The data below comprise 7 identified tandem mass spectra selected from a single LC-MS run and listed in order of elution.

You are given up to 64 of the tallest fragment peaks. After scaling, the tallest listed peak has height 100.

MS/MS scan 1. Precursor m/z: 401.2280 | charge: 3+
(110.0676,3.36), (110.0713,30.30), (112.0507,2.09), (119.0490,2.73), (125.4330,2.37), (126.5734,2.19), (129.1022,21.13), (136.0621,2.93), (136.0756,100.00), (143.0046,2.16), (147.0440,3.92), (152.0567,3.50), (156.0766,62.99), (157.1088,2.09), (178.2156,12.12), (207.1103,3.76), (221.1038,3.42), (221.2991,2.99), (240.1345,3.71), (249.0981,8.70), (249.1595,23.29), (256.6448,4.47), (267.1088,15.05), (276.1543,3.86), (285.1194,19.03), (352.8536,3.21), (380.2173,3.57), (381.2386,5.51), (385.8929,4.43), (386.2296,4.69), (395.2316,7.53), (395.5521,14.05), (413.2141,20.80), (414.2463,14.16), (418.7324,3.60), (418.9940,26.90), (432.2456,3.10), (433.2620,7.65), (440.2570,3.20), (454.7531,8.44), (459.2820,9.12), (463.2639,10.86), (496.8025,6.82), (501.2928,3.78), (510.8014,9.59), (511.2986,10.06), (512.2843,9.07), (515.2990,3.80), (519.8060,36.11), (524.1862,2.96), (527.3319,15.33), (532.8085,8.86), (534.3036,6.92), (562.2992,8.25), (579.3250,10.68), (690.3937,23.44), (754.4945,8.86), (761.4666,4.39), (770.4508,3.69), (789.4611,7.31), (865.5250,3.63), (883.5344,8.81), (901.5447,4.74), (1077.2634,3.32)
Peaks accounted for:
y1: 156.08
y2: 285.12
y3: 413.21
y3^2: 207.11
y4: 512.28
y4^2: 256.64
y7^2: 463.26
y8^2: 519.81
b4: 562.30
b5: 690.39
b6: 789.46
b6^2: 395.23
b7^2: 459.28
y2-18: 267.11
y7-17^2: 454.75
y8-18^2: 510.80
b6-18^2: 386.23
a2: 249.16
a4: 534.30
a6: 761.47
prec-17^3: 395.55
REK internal: 414.25
IREK internal: 527.33
H immonium: 110.07
Y immonium: 136.08
y8-18^2+i: 511.30
Assignment: YIREKVKEH (0.99)

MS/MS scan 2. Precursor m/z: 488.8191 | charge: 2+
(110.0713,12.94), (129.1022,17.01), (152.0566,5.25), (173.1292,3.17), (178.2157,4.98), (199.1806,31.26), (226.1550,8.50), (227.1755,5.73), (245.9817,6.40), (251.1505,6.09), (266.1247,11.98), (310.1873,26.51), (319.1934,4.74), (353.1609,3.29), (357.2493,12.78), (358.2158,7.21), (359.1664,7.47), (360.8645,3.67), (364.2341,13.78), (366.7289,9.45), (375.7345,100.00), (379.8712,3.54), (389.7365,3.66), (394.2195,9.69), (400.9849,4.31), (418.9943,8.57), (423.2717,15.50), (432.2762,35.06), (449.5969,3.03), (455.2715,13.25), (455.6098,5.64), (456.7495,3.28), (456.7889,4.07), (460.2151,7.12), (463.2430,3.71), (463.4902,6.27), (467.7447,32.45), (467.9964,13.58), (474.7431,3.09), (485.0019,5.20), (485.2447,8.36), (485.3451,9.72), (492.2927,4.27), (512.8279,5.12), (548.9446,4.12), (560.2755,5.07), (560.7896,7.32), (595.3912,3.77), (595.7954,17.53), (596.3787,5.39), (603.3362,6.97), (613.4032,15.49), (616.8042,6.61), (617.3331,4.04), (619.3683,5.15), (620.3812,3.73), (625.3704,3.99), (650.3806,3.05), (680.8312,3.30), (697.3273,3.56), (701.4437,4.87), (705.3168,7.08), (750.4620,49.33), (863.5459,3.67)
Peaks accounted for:
y3: 357.25
y4: 485.35
y5: 613.40
y6: 750.46
y6^2: 375.73
y7: 863.55
y7^2: 432.28
b2: 227.18
b3: 364.23
b4: 492.29
b7^2: 423.27
y5-17: 596.38
a2: 199.18
KP internal: 226.16
IH internal: 251.15
HQ internal: 266.12
HQK internal: 394.22
H immonium: 110.07
Assignment: IIHQKPKL (0.99)

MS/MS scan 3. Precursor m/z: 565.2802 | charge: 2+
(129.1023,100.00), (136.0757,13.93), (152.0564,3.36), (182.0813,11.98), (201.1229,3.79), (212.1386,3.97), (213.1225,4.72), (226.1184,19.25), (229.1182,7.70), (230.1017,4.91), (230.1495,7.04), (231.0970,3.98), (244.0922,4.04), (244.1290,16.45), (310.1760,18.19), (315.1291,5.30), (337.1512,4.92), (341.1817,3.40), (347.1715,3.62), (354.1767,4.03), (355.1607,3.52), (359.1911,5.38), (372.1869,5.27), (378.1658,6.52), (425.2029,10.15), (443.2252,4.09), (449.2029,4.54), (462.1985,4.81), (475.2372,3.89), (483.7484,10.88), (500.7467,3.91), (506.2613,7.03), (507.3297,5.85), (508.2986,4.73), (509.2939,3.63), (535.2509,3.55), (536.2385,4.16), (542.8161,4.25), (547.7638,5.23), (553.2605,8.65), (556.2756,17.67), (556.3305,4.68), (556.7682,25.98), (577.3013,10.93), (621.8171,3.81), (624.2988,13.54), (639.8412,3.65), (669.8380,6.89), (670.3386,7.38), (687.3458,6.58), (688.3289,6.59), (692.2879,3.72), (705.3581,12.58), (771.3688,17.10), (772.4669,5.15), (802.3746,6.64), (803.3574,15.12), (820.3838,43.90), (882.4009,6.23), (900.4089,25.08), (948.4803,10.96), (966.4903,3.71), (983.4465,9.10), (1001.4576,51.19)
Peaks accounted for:
y1: 182.08
y2: 310.18
y3: 425.20
y4: 553.26
y5: 624.30
y6: 771.37
y7: 900.41
y8: 1001.46
b2: 230.15
b3: 359.19
b4: 506.26
b5: 577.30
b6: 705.36
b7: 820.38
b8: 948.48
y4-18: 535.25
y4-17: 536.24
y7-18: 882.40
y8-18: 983.45
b2-18: 212.14
b2-17: 213.12
b3-18: 341.18
b6-18: 687.35
b6-17: 688.33
b7-18: 802.37
b7-17: 803.36
prec-18^2: 556.28
prec-17^2: 556.77
TE internal: 231.10
QD internal: 244.09
DK internal: 244.13
AQD internal: 315.13
FAQ internal: 347.17
QDK internal: 372.19
TEF internal: 378.17
AQDK internal: 443.23
TEFA internal: 449.20
FAQD internal: 462.20
Y immonium: 136.08
Assignment: KTEFAQDKY (0.99)

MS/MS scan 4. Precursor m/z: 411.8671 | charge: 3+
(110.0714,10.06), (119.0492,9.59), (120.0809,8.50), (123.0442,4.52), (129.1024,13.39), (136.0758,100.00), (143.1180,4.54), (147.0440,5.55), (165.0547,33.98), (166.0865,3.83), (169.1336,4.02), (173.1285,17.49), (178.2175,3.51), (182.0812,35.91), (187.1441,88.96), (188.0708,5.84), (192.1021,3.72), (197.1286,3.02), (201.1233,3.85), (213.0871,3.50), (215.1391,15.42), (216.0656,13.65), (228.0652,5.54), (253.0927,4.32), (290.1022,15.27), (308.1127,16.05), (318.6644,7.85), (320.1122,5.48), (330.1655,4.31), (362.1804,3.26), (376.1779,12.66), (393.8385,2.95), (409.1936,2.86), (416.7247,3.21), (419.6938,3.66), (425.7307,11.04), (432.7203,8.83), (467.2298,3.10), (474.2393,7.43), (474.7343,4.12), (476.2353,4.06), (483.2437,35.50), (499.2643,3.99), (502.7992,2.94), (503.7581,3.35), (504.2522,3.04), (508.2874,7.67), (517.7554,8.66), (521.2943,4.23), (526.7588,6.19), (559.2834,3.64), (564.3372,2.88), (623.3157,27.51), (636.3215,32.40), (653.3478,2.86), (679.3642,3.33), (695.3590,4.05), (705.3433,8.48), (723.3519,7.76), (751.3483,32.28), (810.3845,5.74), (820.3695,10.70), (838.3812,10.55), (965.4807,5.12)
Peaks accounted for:
y1: 182.08
b2: 215.14
b3: 330.17
b4: 467.23
b7^2: 425.73
b8: 965.48
b8^2: 483.24
b9^2: 526.76
b2-18: 197.13
b7-18^2: 416.72
b8-18^2: 474.24
b8-17^2: 474.73
b9-18^2: 517.76
a2: 187.14
DH internal: 253.09
DHR internal: 409.19
RLND internal: 499.26
HRLN internal: 521.29
H immonium: 110.07
Y immonium: 136.08
Assignment: TLDHRLNDSY (0.99)

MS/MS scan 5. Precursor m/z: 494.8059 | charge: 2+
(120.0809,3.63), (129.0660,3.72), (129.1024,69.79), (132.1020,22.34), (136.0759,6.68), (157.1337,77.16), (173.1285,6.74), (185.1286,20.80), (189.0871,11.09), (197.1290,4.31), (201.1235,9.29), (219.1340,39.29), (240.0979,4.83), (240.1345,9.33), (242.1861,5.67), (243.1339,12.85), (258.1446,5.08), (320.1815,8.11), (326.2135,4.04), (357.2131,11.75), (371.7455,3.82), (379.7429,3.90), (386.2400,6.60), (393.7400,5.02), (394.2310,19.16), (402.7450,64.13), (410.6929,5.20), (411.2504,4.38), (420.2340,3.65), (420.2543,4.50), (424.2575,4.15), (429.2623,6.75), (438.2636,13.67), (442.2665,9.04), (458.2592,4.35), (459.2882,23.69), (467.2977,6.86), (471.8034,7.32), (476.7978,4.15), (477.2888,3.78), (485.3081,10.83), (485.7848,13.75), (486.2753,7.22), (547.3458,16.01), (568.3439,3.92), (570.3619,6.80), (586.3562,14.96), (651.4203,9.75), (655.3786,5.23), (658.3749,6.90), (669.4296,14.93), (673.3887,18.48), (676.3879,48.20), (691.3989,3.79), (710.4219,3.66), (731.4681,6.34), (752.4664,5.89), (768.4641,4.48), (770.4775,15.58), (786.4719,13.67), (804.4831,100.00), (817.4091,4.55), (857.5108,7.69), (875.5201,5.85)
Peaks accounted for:
y1: 132.10
y2: 219.13
y3: 320.18
y5: 547.35
y6: 676.39
y7: 804.48
y7^2: 402.75
y8^2: 459.29
b2: 185.13
b4: 442.27
b5: 570.36
b6: 669.43
b7: 770.48
b8: 857.51
b8^2: 429.26
y2-18: 201.12
y6-18: 658.37
y7-18: 786.47
y7-18^2: 393.74
y7-17^2: 394.23
b4-18: 424.26
b6-18: 651.42
b6-18^2: 326.21
b7-18: 752.47
b8-18^2: 420.25
a2: 157.13
TS internal: 189.09
KE-18 internal: 240.13
LK internal: 242.19
KE internal: 258.14
EKV internal: 357.21
KEK internal: 386.24
EKVT internal: 458.26
KEKV internal: 485.31
Assignment: ALKEKVTSL (0.99)

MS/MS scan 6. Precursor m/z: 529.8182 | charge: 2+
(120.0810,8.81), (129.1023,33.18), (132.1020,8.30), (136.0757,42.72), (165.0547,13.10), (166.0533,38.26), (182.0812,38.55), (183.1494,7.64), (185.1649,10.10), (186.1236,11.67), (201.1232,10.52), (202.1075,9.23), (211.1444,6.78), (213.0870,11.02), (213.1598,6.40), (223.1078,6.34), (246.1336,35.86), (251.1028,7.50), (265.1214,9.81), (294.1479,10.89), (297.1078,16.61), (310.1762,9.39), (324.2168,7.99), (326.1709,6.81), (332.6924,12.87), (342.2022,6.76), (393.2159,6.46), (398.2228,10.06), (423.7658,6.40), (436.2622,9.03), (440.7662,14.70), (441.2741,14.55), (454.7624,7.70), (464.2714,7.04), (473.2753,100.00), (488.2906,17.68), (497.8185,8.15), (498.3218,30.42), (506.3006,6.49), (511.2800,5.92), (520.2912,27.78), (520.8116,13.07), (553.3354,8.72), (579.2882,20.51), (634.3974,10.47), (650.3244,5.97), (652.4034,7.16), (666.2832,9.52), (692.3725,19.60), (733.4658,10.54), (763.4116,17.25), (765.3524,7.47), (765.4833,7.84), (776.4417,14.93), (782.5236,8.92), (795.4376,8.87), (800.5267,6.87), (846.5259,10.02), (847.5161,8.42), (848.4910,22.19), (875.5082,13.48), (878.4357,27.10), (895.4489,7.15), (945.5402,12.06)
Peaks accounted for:
y1: 166.05
y2: 294.15
y3: 393.22
y4: 506.30
y5: 634.40
y6: 733.47
y7: 848.49
y8: 945.54
y8^2: 473.28
b2: 211.14
b3: 326.17
b5: 553.34
b7: 765.48
y4-18: 488.29
y8-64^2: 441.27
y8-18^2: 464.27
a2: 183.15
prec-64^2: 497.82
prec-18^2: 520.81
PDVKIV internal: 652.40
Assignment: LPDVKIVKM(+15.99) (0.99)

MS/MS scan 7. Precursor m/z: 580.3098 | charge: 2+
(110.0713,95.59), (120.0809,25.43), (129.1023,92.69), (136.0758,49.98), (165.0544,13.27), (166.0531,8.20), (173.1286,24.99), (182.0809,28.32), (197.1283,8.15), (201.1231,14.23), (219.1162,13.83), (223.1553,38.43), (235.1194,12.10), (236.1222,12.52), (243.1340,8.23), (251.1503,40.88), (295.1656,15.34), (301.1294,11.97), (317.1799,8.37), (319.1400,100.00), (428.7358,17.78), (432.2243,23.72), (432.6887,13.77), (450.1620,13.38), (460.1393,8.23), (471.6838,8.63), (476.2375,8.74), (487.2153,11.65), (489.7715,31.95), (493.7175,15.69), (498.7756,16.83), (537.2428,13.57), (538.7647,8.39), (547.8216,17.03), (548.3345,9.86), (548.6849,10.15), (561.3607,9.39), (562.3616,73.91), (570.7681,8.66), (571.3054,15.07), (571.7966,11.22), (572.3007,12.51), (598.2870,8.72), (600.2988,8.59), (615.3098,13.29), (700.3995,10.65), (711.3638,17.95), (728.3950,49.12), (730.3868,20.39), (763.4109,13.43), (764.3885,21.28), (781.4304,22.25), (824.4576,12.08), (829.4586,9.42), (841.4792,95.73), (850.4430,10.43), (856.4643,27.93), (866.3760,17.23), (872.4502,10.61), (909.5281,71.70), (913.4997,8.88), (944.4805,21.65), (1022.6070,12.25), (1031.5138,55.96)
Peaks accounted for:
y1: 182.08
y2: 319.14
y3: 432.22
y6: 730.39
y7: 829.46
y8: 944.48
y9: 1031.51
b6: 615.31
b7: 728.40
b8: 841.48
b9^2: 489.77
y2-18: 301.13
b6-17: 598.29
b7-17: 711.36
b8-17: 824.46
a7: 700.40
prec-18^2: 571.31
prec-17^2: 571.80
IH-28 internal: 223.16
IH internal: 251.15
H immonium: 110.07
Y immonium: 136.08
prec-17^2+i: 572.30
Assignment: KSDVNAIIHY (0.99)

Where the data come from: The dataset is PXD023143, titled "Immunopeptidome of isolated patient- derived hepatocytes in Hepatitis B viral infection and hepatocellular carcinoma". The sample was sourced from Homo sapiens. The sample: extract: HLA-I bound peptides (immunoprecipitation). The samples were not digested with a protease. The mass spectrometer used was Orbitrap Fusion Lumos, with HCD as the fragmentation method.